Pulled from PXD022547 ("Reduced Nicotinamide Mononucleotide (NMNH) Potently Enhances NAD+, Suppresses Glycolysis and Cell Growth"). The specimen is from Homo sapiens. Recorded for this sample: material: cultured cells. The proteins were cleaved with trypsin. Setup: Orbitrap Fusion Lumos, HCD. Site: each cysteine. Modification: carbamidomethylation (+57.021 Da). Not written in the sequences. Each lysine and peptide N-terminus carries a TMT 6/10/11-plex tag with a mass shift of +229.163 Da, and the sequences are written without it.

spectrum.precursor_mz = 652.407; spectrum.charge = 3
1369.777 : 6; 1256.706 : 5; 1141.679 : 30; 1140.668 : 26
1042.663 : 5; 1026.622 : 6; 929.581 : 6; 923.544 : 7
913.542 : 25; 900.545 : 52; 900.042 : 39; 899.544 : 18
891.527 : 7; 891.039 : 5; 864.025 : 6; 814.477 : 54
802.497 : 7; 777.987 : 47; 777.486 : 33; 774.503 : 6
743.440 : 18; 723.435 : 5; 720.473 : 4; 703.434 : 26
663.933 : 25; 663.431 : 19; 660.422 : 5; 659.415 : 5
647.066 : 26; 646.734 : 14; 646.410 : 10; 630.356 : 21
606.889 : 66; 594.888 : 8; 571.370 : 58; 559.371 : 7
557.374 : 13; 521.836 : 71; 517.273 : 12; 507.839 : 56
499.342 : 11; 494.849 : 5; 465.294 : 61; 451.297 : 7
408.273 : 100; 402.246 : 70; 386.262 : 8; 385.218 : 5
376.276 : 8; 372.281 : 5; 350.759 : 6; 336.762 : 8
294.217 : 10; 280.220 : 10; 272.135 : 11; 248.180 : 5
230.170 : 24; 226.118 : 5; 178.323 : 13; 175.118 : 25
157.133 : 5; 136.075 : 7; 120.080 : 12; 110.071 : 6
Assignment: KLDNLVAILDINR
How sure: 0.99
Chemical formula: C82[13C]8H157N21[15N]2O24 | Calculated monoisotopic mass: 1954.1981 Da | Backbone bonds with an ion: 11 of 12 | Organism: Homo sapiens | Observed mass: 1954.199 Da | Peptide ends: one end was not made by the enzyme | Stretches of unproven order: I11-N12
Peak identities:
175.118	y1
230.170	whole tag
272.135	y2-NH3
294.217	b1++
350.759	b2++
385.218	y3-NH3
402.246	y3
408.273	b3++
465.294	b4++
517.273	y4
521.836	b5++
571.370	b6++
606.889	b7++
630.356	y5
646.734	precursor-NH3+++
647.066	precursor-NH3+++ isotope
663.431	b8++
663.933	b8++ isotope
743.440	y6
777.486	b10++
777.987	b10++ isotope
814.477	y7
913.542	y8
929.581	b4
1026.622	y9
1042.663	b5
1140.668	y10
1141.679	y10 isotope